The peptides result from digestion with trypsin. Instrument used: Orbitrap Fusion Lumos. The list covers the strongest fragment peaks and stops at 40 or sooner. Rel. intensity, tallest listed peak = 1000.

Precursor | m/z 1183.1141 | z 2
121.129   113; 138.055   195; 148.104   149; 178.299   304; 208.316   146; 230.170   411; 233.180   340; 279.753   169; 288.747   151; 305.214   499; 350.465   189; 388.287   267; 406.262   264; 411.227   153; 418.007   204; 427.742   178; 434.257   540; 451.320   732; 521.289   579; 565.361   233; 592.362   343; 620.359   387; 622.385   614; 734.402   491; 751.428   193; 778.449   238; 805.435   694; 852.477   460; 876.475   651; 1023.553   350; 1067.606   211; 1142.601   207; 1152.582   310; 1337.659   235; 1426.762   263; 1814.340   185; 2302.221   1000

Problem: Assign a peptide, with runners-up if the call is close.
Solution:
1. (tmtpro)-ESVNAAFEM(ox)TLTEGNK(tmtpro) | very high, 99%

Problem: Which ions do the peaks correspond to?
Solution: {"451.320": "y1", "565.361": "y2", "622.385": "y3", "751.428": "y4", "852.477": "y5", "434.257": "b1", "521.289": "b2", "620.359": "b3", "734.402": "b4", "805.435": "b5", "876.475": "b6", "1023.553": "b7", "1152.582": "b8", "406.262": "a1", "592.362": "a3", "305.214": "cleaved tag"}

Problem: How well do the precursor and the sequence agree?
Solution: The calculated m/z comes out at 1183.1137, for an error of +0.3 ppm.

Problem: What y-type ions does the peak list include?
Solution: y1, y2, y3, y4 and y5.